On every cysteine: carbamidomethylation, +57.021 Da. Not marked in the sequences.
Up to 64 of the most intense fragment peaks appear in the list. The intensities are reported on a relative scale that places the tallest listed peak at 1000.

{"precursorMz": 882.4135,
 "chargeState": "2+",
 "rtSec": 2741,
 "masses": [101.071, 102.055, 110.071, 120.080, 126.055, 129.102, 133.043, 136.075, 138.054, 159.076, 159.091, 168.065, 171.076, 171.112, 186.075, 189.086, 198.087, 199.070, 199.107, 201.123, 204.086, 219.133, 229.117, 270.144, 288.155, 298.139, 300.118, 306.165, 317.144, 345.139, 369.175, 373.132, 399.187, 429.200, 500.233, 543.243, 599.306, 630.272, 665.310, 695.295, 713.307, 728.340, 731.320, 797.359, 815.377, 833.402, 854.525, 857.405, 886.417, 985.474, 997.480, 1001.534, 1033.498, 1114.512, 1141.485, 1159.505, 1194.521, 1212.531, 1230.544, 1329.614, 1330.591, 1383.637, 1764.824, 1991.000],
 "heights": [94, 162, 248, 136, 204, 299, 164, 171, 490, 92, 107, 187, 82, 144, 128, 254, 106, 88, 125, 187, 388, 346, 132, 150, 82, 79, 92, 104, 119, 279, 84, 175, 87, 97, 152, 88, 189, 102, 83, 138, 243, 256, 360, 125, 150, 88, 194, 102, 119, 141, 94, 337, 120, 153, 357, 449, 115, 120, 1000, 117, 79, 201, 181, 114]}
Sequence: ASGEPTSTPTTEAVESTV
Match confidence: 99%
PTMs: none | Precursor error: +0.9 ppm | Species: Bos taurus | Measured neutral mass: 1762.812 Da
Peak identities: 1230.544 b13+; 1159.505 b12+; 731.320 b8+; 219.133 y2+; 345.139 b4+; 713.307 b8-H2O+; 201.123 y2-H2O+; 102.055 Imm-E; 500.233 int. PTTEA; 1212.531 b13-H2O+; 1033.498 y10+; 317.144 a4+; 1329.614 b14+; 198.087 b3-H2O+; 306.165 y3+; 630.272 b7+; 429.200 int. PTTE; 159.076 b2+; 543.243 b6+; 288.155 y3-H2O+

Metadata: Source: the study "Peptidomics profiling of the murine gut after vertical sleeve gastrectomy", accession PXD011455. The analysed material came from Mus musculus. Experimental condition: extract: 80% acetonitrile supernatant, HLB solid phase extraction, reduced and alkylated peptides. Note that the peptides were measured with no protease digestion. Tandem mass spectra were obtained on Q Exactive.